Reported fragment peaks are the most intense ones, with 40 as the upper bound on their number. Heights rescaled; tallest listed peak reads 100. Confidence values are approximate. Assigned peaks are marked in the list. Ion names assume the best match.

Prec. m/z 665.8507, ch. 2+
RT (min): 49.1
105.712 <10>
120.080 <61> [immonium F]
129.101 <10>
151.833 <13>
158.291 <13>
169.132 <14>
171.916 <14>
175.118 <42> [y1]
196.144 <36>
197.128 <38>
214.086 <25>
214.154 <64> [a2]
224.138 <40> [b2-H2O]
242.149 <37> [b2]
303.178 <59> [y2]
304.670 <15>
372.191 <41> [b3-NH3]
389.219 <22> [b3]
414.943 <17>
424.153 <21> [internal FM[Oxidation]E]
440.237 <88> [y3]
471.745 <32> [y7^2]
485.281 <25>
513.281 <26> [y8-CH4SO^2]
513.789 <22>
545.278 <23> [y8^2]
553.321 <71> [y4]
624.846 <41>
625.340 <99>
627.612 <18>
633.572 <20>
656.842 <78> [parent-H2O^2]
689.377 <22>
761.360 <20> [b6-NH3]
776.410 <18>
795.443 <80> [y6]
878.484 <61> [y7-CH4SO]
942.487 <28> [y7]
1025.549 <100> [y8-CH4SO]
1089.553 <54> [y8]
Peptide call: QLFM[Oxidation]ELLHQR
Est. probability: 99%
Elemental formula: C59H95N17O16S | Monoisotopic mass: 1329.6863 Da | Precursor mass error: +0.4 ppm | Bonds covered: 7 of 9 | Observed mass: 1329.687 Da

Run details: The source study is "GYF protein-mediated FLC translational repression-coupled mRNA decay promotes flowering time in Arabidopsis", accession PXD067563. Sample: Arabidopsis thaliana. GFP-Trap immunoprecipitation followed by mass spectrometry was used to identify proteins interacting with the GYF1 protein, which regulates FLC mRNA decay and translation and thereby flowering time in Arabidopsis. One-week-old gyf-1 seedlings complemented with pGYF1-GYF1-GFP were compared with wild-type seedlings lacking the GFP fusion, which served as a background control. Seedling protein extract pulled down with GFP-Trap agarose, on-bead trypsin digestion, C18 ZipTip desalting, LC-MS/MS on Orbitrap Eclipse. Conditions of this sample: material: seedlings; time: 1 week old; genotype: gyf-1 complemented with pGYF1-GYF1-GFP; treatment: GFP-Trap pull-down; extract: GFP-Trap immunoprecipitate, on-bead digest. Digestion enzyme: trypsin. The mass spectrometer used was Orbitrap Eclipse, with HCD as the fragmentation method.